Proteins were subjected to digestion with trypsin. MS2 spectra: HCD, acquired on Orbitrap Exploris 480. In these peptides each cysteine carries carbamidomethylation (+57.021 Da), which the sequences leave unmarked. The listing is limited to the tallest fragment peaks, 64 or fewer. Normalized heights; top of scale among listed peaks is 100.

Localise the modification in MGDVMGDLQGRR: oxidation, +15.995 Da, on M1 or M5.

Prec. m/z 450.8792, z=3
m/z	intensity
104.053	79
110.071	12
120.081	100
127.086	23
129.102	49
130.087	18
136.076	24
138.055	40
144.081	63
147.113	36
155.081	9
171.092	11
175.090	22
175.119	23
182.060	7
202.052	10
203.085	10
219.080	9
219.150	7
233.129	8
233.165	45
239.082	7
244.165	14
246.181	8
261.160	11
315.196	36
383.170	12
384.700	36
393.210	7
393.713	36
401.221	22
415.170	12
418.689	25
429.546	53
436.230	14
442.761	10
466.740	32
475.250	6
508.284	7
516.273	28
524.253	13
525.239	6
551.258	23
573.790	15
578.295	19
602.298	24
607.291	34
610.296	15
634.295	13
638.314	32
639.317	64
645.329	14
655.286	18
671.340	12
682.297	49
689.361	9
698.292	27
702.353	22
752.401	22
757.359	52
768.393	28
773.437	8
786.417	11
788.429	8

Judged by y8²⁺ at 466.740, y9²⁺ at 516.273 and y11²⁺ at 602.298, the fit is to M1 and not to M5. The site is M1, that is, M[Oxidation]GDVMGDLQGRR.

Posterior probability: 99%
Assigned peaks: 104.05: imm(M), 175.12: y1, 315.20: y5²⁺, 401.22: y7²⁺, 429.55: precursor-CH4SO³⁺, 466.74: y8²⁺, 516.27: y9²⁺, 573.79: y10²⁺, 602.30: y11²⁺